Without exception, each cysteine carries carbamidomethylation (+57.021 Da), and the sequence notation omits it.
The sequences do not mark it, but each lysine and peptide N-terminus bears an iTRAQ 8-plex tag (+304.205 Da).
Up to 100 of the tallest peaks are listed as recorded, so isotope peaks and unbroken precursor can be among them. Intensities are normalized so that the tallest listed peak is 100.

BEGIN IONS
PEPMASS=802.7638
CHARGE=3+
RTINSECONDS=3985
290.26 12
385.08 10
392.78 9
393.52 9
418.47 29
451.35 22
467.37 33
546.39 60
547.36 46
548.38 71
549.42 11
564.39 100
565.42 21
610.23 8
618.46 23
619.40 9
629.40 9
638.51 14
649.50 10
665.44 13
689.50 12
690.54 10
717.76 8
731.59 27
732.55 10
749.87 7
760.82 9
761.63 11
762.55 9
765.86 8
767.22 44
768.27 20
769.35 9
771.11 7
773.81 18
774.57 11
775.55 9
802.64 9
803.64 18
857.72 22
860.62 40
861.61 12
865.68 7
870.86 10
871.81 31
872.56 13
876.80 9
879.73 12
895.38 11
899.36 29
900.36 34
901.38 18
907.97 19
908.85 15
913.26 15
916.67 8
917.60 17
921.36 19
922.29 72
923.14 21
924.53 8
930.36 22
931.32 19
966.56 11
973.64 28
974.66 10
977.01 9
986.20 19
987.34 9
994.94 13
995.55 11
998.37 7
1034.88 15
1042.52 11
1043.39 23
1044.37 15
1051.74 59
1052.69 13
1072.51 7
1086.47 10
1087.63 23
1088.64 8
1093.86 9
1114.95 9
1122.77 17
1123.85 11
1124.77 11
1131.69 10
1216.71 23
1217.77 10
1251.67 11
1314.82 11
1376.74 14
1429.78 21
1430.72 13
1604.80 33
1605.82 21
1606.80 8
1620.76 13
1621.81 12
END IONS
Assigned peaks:
564.39,y2
922.29,b13 2+
546.39,y2-H2O
860.62,b5
1604.80,b11
871.81,b12 2+
418.47,b1
973.64,b6
731.59,b4
1216.71,b8
1087.63,b7
618.46,b3
451.35,y1
1605.82,b11 isotope
565.42,y2 isotope
917.60,y5
1376.74,b9
994.94,y14 2+
665.44,y3
861.61,b5 isotope
1217.77,b8 isotope
974.66,b6 isotope
732.55,b4 isotope
619.40,b3 isotope
1088.64,b7 isotope
717.76,y9 2+
Candidates:
1. LEALELNECIDHTP(ox)K - 70%
Measured neutral mass: 2405.270 Da

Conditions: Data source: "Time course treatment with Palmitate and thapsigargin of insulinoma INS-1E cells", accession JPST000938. The biological material was derived from Rattus rattus. The sample: material: INS-1E insulinoma cells; strain: INS-1E. The peptides come from proteins digested with trypsin. The peptide ions were fragmented by CID; the mass spectrometer was LTQ Orbitrap Velos. Fragment m/z values are accurate only to about 0.5.